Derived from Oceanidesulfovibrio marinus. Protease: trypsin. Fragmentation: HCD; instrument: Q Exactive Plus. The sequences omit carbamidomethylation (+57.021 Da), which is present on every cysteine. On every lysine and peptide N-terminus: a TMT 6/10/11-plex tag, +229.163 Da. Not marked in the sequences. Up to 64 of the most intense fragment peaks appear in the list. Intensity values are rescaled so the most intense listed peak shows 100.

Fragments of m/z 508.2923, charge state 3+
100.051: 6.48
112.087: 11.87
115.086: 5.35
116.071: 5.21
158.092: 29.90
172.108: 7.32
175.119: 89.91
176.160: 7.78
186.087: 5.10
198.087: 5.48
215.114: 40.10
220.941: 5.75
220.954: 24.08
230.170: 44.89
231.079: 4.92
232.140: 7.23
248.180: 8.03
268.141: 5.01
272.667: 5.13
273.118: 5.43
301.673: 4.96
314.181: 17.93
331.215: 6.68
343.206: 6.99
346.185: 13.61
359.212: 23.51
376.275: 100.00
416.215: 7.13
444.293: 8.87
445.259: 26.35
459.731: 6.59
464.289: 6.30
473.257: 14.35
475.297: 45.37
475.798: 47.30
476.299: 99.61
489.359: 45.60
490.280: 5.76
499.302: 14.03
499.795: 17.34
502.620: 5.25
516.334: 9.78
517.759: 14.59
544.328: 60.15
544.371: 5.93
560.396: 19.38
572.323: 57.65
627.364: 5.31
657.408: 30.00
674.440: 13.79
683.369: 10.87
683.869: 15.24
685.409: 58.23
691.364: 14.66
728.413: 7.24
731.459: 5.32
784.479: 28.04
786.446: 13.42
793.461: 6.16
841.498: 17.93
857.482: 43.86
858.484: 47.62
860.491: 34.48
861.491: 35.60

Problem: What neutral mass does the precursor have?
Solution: Multiplying (m/z − 1.00728) by 3 gives a neutral mass of 1521.855 Da.

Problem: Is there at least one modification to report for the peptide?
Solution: Yes. Modification list: oxidation on M4.

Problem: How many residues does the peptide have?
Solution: Its length is 10 residues.

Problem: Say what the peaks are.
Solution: 376.275 -> y_1, 544.328 -> b_3, 489.359 -> y_2, 230.170 -> whole tag, 657.408 -> y_4-NH3, 445.259 -> b_2, 560.396 -> y_3, 691.364 -> b_4, 674.440 -> y_4, 516.334 -> a_3, 728.413 -> b_5-CH4SO, 490.280 -> y_7(2+), 273.118 -> TGN internal, 731.459 -> y_5, 627.364 -> b_4-CH4SO, 502.620 -> precursor-NH3(3+)

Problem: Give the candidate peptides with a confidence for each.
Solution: SQVM[Oxidation]TGNAIK
Certainty: 0.99
Likely interfering peptide: ENVIVGR (2+), giving 175.119 -> y_1, 232.140 -> y_2, 444.293 -> y_4, 473.257 -> b_2, 572.323 -> b_3, 685.409 -> b_4, 784.479 -> b_5, 841.498 -> b_6